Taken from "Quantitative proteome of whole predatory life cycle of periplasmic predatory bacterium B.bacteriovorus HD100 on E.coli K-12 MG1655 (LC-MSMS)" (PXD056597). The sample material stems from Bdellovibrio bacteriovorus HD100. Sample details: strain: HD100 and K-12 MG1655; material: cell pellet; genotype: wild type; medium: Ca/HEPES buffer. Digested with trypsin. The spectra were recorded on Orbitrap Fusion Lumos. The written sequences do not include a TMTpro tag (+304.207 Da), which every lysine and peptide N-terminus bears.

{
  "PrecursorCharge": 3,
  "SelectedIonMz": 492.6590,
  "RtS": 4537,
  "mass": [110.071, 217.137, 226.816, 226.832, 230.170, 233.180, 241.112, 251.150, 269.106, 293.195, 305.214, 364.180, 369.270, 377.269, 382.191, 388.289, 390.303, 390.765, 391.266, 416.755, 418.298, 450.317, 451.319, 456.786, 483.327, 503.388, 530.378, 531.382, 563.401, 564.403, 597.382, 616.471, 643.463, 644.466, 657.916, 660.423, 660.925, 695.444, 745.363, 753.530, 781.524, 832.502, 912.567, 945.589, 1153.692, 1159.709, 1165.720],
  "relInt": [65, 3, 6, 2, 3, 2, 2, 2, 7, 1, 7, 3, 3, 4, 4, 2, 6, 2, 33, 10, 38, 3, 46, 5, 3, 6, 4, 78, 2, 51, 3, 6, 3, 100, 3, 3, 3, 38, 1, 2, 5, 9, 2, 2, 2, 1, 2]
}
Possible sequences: {"LIIHMIK": "99%"}
Molecular formula: C57[13C]14H124N12[15N]4O14S
Theoretical neutral mass: 1474.9555 Da
Error: -0.2 ppm
Cleavages seen: 6 of 6
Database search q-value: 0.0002
Organism: Bdellovibrio bacteriovorus
Residues the ladder does not order: none
Assigned peaks: y1 +K (451.319), y2 +I (564.403), y3 +M (695.444), y4 +H (832.502), y4(2+) (416.755), y5 +I (945.589), b1 +L (418.298), b2 +I (531.382), b3 +I (644.466), b4 +H (781.524), b4(2+) (391.266), b5 +M (912.567), b5(2+) (456.786), a1 (390.303), a2 (503.388), a3 (616.471), a4 (753.530), int. HM-CO (241.112), int. IH (251.150), int. HM (269.106), int. IHM (382.191), imm. H (110.071), cleaved tag (305.214)